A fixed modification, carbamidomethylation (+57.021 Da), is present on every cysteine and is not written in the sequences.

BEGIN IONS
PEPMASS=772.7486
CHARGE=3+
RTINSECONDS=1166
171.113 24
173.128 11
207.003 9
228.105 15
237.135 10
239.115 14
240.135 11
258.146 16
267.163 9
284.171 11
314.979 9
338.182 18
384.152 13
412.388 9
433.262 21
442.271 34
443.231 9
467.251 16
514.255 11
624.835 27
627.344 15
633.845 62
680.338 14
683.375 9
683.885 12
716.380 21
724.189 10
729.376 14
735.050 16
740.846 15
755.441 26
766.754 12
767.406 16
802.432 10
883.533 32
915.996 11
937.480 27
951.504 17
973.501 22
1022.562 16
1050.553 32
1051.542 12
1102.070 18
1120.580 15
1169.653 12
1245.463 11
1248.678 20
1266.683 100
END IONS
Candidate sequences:
1) IGSLDNITHVPGGGN(deam)KKIETHK, 0.95
Theoretical neutral mass: 2315.2234 Da | Explained intensity: 72% | Bond coverage: 13 of 21 | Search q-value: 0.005 | Protein match: Microtubule-associated protein tau (MAPT, P10636) | Taxon: Homo sapiens | Order not fixed by the main ion series: N6-I7, T8-H9, P11-N15, E19-T20, H21-K22
Fragment ions: b2 (171.11), int HV (237.14), int TH (239.12), b3-H2O (240.14), b3 (258.15), y2 (284.17), int THV (338.18), int PGGGN(deam) (384.15), y7-H2O 2+ (433.26), y7 2+ (442.27), b9-H2O 2+ (467.25), y4 (514.26), y12-H2O 2+ (624.84), y5 (627.34), y12 2+ (633.85), y13 2+ (683.38), y21 3+ (735.05), y6 (755.44), precursor-H2O 3+ (766.75), y15 2+ (802.43), y7 (883.53), y17 2+ (916.00), b9 (951.50), y18 2+ (973.50), a10 (1022.56), b10 (1050.55), y21 2+ (1102.07), y12-H2O (1248.68), y12 (1266.68)

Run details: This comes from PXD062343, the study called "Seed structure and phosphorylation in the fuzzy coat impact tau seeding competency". The sample derives from Homo sapiens. Sample conditions: treatment: GSK3 beta + SAPK4 (MAPK13) + CK1 delta kinases. Digestion of the proteins employed trypsin. The fragmentation method was HCD, and the measurements were made on Orbitrap Exploris 480.